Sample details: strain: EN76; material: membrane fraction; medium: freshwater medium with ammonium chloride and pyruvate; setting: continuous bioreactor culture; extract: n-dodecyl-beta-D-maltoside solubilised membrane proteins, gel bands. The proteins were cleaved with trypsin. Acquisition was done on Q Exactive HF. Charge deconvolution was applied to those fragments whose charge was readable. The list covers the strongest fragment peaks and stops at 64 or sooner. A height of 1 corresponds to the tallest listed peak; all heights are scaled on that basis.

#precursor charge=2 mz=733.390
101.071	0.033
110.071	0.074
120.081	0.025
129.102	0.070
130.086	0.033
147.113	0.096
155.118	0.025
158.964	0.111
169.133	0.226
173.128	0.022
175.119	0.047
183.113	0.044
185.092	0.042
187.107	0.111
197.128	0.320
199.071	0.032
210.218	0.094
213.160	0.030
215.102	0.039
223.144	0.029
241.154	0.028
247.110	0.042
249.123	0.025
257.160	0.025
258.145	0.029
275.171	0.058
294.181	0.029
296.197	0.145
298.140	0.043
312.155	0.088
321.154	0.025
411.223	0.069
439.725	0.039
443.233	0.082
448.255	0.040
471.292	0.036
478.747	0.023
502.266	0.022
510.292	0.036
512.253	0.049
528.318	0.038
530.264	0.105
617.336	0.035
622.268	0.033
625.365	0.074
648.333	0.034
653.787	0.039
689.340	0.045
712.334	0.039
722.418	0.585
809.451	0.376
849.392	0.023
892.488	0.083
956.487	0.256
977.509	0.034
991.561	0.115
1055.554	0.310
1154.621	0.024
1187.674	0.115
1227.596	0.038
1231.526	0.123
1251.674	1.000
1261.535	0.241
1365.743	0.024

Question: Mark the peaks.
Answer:
y1	147.11
y2	275.17
y4	471.29
y5	528.32
y6	625.37
y7	722.42
y8	809.45
y9	956.49
y9++	478.75
y10	1055.55
y11	1154.62
y12	1251.67
b2	215.10
b3	312.16
b4	411.22
b5	510.29
y1-H2O	129.10
y1-NH3	130.09
y2-H2O	257.16
y2-NH3	258.15
y9-CH4SO	892.49
y10-CH4SO	991.56
y12-CH4SO	1187.67
y12-H2O++	617.34
a2	187.11
int(VP-CO)	169.13
int(SP)	185.09
int(VP)	197.13
int(VM[+15.9949])	247.11
int(VPV)	296.20
int(PVVM[+15.9949])	443.23
int(PPGPV)	448.26
int(PVVM[+15.9949]S)	530.26
immonium Q	101.07

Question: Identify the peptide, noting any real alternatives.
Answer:
#1 DVPVVM[+15.9949]SPPGPVQK, secure, 99%

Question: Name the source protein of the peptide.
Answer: Putative subtilase family protein (NVIE_029250, A0A060HNZ2), residues 1090 to 1103.